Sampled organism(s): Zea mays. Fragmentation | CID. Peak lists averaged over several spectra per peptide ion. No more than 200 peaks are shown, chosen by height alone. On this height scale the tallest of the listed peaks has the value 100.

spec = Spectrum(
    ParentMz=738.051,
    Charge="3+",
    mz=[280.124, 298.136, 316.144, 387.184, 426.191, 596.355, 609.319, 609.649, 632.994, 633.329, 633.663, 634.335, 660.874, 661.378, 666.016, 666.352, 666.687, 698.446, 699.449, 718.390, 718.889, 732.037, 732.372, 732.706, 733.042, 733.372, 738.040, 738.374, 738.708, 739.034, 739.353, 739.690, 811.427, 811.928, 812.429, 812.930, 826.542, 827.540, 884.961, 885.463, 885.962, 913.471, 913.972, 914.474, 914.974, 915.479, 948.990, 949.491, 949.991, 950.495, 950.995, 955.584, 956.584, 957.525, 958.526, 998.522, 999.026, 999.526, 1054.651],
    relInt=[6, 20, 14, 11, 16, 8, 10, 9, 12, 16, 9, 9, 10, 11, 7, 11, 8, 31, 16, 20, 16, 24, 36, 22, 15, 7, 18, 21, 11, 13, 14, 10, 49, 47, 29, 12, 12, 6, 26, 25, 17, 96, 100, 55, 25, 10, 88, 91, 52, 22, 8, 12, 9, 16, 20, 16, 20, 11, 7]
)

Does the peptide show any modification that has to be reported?
No, none.

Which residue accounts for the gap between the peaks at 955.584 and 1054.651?
Gap: 99.067 | Match: valine (V) | Residue mass: 99.068

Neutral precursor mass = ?
The value is 2211.131 Da, the product of (m/z − 1.00728) and 3.

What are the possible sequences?
ESVAGFWDEHVEKPIISIR
ID confidence: 99%

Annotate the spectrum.
698.446  y6
826.542  y7
955.584  y8
1054.651  y9
596.355  y10 2+
660.874  y11 2+
718.390  y12 2+
811.427  y13 2+
884.961  y14 2+
913.471  y15 2+
948.990  y16 2+
632.994  y16 3+
998.522  y17 2+
666.016  y17 3+
316.144  b3
387.184  b4
298.136  b3-H2O
426.191  b5-H2O
732.037  prec-H2O 3+
732.372  prec-NH3 3+
738.040  prec 3+
633.329  y16 3+ isotope
633.663  y16 3+ 2nd isotope
661.378  y11 2+ isotope
666.352  y17 3+ isotope
666.687  y17 3+ 2nd isotope
699.449  y6 isotope
718.889  y12 2+ isotope
732.706  prec-NH3 3+ isotope
733.042  prec-NH3 3+ 2nd isotope
733.372  prec-NH3 3+ 3rd isotope
738.374  prec 3+ isotope
738.708  prec 3+ 2nd isotope
739.034  prec 3+ 3rd isotope
811.928  y13 2+ isotope
812.429  y13 2+ 2nd isotope
812.930  y13 2+ 3rd isotope
827.540  y7 isotope
885.463  y14 2+ isotope
885.962  y14 2+ 2nd isotope
913.972  y15 2+ isotope
914.474  y15 2+ 2nd isotope
914.974  y15 2+ 3rd isotope
949.491  y16 2+ isotope
949.991  y16 2+ 2nd isotope
950.495  y16 2+ 3rd isotope
956.584  y8 isotope
999.026  y17 2+ isotope
999.526  y17 2+ 2nd isotope